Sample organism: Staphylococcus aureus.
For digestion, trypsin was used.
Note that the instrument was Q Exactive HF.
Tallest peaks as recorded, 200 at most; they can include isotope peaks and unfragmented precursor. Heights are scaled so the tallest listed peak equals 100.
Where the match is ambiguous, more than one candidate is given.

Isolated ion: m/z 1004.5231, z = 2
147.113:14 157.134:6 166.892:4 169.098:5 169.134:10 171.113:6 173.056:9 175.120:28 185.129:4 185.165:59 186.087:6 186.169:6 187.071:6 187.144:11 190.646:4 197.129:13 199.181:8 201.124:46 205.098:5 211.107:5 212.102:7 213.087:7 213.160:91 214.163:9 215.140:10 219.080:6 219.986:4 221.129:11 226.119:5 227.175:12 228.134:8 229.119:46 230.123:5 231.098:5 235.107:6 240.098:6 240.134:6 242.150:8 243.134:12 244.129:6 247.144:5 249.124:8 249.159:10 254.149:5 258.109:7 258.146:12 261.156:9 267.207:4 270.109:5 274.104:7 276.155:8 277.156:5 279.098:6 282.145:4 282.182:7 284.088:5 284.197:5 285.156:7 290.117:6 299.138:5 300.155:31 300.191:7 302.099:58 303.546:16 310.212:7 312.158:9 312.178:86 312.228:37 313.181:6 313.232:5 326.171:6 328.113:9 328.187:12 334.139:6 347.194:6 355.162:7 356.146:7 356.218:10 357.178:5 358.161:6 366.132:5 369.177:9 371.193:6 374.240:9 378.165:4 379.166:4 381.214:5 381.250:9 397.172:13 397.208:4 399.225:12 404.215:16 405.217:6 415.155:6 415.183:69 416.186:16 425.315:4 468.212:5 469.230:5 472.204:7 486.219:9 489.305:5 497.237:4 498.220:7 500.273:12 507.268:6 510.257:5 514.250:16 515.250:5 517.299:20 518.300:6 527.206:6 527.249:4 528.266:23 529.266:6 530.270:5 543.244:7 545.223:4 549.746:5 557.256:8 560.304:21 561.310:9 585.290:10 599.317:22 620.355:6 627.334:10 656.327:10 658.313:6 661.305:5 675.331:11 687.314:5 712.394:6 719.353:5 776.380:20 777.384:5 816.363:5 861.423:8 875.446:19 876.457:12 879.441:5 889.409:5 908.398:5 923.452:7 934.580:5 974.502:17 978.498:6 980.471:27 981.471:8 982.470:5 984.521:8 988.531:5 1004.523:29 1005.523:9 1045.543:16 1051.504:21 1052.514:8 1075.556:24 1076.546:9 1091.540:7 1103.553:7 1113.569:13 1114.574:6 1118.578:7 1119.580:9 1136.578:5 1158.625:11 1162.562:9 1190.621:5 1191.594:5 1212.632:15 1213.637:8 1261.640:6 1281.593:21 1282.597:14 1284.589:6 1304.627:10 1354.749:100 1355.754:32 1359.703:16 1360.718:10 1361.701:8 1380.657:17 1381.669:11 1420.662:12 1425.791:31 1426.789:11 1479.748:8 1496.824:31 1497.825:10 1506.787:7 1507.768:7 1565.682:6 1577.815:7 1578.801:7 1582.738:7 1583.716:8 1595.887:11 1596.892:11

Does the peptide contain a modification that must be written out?
Negative.

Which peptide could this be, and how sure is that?
VISMAFFVEENAPVIWR
Chance of being right: 99%
Lower-ranked matches: n/a

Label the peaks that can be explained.
y1 at 175.120, a2 at 185.165, a2 isotope at 186.169, b2 at 213.160, b2 isotope at 214.163, b3-H2O at 282.182, b3 at 300.191, y8 at 984.521, precursor++ at 1004.523, y9 at 1113.569, y9 isotope at 1114.574, y10 at 1212.632, y10 isotope at 1213.637, y11 at 1359.703, y12 at 1506.787, y13 at 1577.815

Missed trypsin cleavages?
Missed sites: 0.

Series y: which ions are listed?
y1, y8, y9, y10, y11, y12 and y13.

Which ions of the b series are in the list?
b2 and b3.

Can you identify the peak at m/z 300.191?
m/z: 300.191 | Ion: b3 | Description: the first 3 residues (VIS), charge 1+